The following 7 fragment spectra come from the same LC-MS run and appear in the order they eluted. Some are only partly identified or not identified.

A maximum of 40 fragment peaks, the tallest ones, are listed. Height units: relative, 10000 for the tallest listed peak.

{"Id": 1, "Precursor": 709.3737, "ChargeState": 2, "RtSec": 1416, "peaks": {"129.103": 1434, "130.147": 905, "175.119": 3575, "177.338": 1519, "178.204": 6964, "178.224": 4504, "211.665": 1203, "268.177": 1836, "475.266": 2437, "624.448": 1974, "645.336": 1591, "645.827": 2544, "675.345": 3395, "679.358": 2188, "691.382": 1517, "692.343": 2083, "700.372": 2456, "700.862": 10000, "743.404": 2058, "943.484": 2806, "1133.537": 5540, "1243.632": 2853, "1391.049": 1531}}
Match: KRELSEAEQATR 0.90
Measured neutral mass: 1416.733 Da
Matched peaks: 175.119 -> y1, 475.266 -> y4, 675.345 -> y6, 1133.537 -> y10, 645.336 -> y11^2, 743.404 -> b6, 943.484 -> b8, 1243.632 -> b11, 268.177 -> b2-NH3, 700.372 -> precursor-H2O^2, 700.862 -> precursor-NH3^2

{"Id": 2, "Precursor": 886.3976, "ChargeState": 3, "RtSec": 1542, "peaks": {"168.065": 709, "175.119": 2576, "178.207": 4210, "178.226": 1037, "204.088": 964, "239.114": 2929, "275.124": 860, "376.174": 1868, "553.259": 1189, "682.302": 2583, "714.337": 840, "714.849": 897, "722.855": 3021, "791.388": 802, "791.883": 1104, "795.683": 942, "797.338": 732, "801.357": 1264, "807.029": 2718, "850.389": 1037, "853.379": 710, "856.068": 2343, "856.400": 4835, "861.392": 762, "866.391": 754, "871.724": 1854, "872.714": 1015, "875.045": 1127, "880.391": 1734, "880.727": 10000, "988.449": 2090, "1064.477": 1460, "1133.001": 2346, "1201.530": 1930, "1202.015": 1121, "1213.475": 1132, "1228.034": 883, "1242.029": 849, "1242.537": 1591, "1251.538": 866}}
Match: THHHSC[Carbamidomethyl]C[Carbamidomethyl]RHPPSPIRDEC[Carbamidomethyl]FAR 0.90
Measured neutral mass: 2656.171 Da
Matched peaks: 175.119 -> y1, 553.259 -> y4, 682.302 -> y5, 797.338 -> y6, 722.855 -> y12^2, 791.388 -> y13^2, 807.029 -> y19^3, 239.114 -> b2, 376.174 -> b3, 1213.475 -> b9, 988.449 -> b16^2, 1133.001 -> b18^2, 1242.029 -> b20^2, 714.337 -> y12-NH3^2, 1064.477 -> y17-NH3^2, 1201.530 -> y19-NH3^2, 880.391 -> precursor-H2O^3, 880.727 -> precursor-NH3^3, 275.124 -> int(HH), 791.883 -> y13^2 13C, 1242.537 -> b20^2 13C

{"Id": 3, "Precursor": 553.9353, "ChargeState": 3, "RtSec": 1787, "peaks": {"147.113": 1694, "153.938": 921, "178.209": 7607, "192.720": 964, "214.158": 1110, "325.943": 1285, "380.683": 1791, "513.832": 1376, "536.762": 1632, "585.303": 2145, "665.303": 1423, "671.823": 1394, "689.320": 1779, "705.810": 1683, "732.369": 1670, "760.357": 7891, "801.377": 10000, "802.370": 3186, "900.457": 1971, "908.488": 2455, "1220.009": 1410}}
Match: SVRWC[Carbamidomethyl]AVSEHEATK 0.90
Measured neutral mass: 1658.784 Da
Matched peaks: 147.113 -> y1, 585.303 -> y5, 801.377 -> y7, 689.320 -> b5, 760.357 -> b6, 380.683 -> b6^2, 732.369 -> a6

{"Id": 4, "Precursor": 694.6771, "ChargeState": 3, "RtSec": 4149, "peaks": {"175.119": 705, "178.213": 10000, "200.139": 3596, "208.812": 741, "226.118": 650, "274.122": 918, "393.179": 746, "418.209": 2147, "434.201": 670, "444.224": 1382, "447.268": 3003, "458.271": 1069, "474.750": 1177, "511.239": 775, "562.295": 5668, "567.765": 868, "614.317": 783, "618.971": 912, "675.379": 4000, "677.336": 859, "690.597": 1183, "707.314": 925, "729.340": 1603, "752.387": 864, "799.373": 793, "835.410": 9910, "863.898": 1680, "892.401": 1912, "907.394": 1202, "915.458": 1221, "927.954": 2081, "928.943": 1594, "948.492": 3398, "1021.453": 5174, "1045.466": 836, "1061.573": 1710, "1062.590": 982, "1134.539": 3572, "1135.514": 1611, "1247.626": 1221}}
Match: SEIGSSMSEILLSQVTNMR 0.60 / something else 0.40
Measured neutral mass: 2081.009 Da
Matched peaks: 175.119 -> y1, 835.410 -> y7, 418.209 -> y7^2, 948.492 -> y8, 474.750 -> y8^2, 1061.573 -> y9, 1021.453 -> b10, 1134.539 -> b11, 1247.626 -> b12, 752.387 -> y13-H2O^2

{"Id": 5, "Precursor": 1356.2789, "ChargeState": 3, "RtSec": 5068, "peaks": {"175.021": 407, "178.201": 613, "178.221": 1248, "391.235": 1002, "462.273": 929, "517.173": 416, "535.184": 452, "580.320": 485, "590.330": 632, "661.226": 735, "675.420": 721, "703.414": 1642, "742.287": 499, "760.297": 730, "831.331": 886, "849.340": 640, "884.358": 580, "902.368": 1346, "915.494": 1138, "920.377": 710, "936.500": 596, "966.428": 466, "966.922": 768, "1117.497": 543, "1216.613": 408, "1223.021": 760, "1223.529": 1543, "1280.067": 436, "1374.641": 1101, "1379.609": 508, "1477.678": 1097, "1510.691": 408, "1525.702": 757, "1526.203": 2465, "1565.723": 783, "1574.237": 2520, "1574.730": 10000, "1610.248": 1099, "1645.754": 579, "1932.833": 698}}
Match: C[Carbamidomethyl]SGTEGSVAAPPPVAQLPDAETPSEEDC[Carbamidomethyl]MFGNGKGYRGK 0.60 / something else 0.40
Measured neutral mass: 4065.815 Da
Matched peaks: 580.320 -> y5, 936.500 -> y9, 1374.641 -> y12, 966.428 -> y17^2, 1223.021 -> y22^2, 1525.702 -> y28^2, 1574.237 -> y29^2, 535.184 -> b5, 849.340 -> b9, 920.377 -> b10, 1565.723 -> y29-NH3^2, 517.173 -> b5-H2O, 661.226 -> b7-H2O, 760.297 -> b8-H2O, 831.331 -> b9-H2O, 902.368 -> b10-H2O, 391.235 -> int(PPPV), 462.273 -> int(PPPVA), 590.330 -> int(PPPVAQ), 966.922 -> y17^2 13C, 1223.529 -> y22^2 13C, 1526.203 -> y28^2 13C

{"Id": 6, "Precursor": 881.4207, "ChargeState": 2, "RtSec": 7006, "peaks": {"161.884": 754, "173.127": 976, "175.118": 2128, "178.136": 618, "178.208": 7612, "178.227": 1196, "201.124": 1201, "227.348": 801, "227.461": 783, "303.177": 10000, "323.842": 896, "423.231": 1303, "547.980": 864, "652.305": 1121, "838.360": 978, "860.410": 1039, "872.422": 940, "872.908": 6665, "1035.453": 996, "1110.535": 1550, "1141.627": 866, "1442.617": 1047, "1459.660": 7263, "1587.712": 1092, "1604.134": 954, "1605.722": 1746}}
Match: RSWFSFLGEAYDGAR 0.90
Measured neutral mass: 1760.827 Da
Matched peaks: 175.118 -> y1, 303.177 -> y3, 652.305 -> y6, 838.360 -> y8, 1605.722 -> y14, 1110.535 -> b9, 1459.660 -> b12, 1587.712 -> b14, 1442.617 -> b12-NH3, 872.422 -> precursor-H2O^2, 872.908 -> precursor-NH3^2

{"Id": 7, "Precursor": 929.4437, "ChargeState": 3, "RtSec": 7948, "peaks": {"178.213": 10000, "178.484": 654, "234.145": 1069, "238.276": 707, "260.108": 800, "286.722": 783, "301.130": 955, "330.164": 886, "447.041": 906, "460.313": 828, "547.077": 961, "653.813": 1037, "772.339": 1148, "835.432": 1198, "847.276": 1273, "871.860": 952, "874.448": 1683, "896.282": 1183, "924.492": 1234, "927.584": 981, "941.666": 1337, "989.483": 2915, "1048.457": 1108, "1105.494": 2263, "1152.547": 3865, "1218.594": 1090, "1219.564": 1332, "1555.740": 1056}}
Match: YHFEALADTGISSELYDNANDLLSK 0.90
Measured neutral mass: 2785.309 Da
Matched peaks: 234.145 -> y2, 460.313 -> y4, 874.448 -> y8, 989.483 -> y9, 1152.547 -> y10, 301.130 -> b2, 1048.457 -> b9, 1105.494 -> b10, 1218.594 -> b11, 330.164 -> int(SEL)

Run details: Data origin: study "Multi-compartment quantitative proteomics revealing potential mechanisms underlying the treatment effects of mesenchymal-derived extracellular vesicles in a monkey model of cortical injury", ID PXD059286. Species: Macaca mulatta. Sample conditions: material: depleted plasma; health: cortical injury of primary motor cortex; time: 14 days after injury (before second infusion). The protease here was trypsin. The mass spectrometer used was Orbitrap Fusion Lumos, with HCD as the fragmentation method.